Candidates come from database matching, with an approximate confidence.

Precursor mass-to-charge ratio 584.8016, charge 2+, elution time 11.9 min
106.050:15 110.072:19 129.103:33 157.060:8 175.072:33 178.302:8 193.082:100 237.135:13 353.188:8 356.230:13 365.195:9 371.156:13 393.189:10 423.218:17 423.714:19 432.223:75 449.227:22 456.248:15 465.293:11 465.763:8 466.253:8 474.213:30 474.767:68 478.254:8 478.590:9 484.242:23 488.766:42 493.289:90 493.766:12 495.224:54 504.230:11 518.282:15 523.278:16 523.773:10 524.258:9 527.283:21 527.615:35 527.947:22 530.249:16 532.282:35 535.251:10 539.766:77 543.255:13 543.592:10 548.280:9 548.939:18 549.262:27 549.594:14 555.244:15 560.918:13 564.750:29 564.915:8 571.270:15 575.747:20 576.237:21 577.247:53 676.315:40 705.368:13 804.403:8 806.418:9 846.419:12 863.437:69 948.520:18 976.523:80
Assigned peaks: 106.050 (y1), 110.072 (imm H), 175.072 (y2-H2O), 193.082 (y2), 237.135 (internal-VH), 353.188 (b6++), 356.230 (b3), 365.195 (internal-QVH), 371.156 (internal-PDTG), 423.218 (b8-H2O++), 423.714 (b8-NH3++), 432.223 (b8++), 465.293 (a4), 484.242 (internal-PDTGI), 488.766 (b9++), 493.289 (b4), 523.278 (b10-H2O++), 523.773 (b10-NH3++), 532.282 (b10++), 571.270 (internal-PDTGIS), 676.315 (y7), 705.368 (b6), 806.418 (b7), 846.419 (b8-NH3), 863.437 (b8), 976.523 (b9)
Leading candidate: KQVHPDTGISS [0.99]
Mods: none | Elemental formula: C49H81N15O18 | Share of listed intensity explained: 50% | Measured neutral mass: 1167.589 Da | Termini: one end was not made by the enzyme | Stretches of unproven order: K1-V3, P5-D6

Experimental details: The sample is from Homo sapiens. Hypotonic sperm lysis, reduction/alkylation, HCl acid extraction and TCA precipitation of protamines; SDS-PAGE protamine 1/2 bands digested with trypsin, chymotrypsin or elastase; nanoLC C18 30 min gradient, Orbitrap Fusion Lumos data-dependent MS/MS. Conditions of this sample: material: sperm; extract: acid-extracted protamines, gel bands of protamine 1 and 2. Proteins were subjected to digestion with chymotrypsin. The mass spectrometer used for acquisition was Orbitrap Fusion Lumos.